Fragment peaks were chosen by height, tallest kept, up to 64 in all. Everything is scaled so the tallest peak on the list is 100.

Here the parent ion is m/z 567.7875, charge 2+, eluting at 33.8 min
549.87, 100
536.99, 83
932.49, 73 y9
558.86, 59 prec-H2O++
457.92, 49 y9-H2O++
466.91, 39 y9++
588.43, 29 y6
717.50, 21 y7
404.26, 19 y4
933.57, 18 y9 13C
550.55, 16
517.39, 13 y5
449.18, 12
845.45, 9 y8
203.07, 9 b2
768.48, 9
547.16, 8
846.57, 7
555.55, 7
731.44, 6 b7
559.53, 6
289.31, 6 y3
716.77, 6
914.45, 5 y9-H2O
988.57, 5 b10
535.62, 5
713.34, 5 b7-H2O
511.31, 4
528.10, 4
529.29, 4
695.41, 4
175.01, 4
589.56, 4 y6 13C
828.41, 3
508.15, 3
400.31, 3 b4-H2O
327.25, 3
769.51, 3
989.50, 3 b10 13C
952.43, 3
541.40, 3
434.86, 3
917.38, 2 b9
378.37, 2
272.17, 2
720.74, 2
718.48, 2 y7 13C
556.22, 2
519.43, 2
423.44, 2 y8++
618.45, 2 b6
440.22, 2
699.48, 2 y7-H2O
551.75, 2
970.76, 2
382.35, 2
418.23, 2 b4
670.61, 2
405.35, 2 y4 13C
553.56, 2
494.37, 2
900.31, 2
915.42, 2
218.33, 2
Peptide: TTSQEAIDAAK - 0.99
Explained intensity: 54%
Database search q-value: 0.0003
Order not shown by the fragments: none

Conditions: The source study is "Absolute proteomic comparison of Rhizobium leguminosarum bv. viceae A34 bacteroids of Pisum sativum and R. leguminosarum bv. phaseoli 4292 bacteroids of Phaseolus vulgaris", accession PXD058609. Bacteroid proteomes of near isogenic Rhizobium leguminosarum strains were compared between pea nodules (bv. viciae A34) and common bean nodules (bv. phaseoli 4292). Absolute protein abundance was measured with a Hi3 spike-in standard, using three biological replicates each run three times. Sample conditions: material: root nodule bacteroids. Cleavage enzyme: trypsin. Fragmentation was carried out by CID, with LTQ Orbitrap as the instrument. The fragment scans are low resolution (about ±0.5 m/z).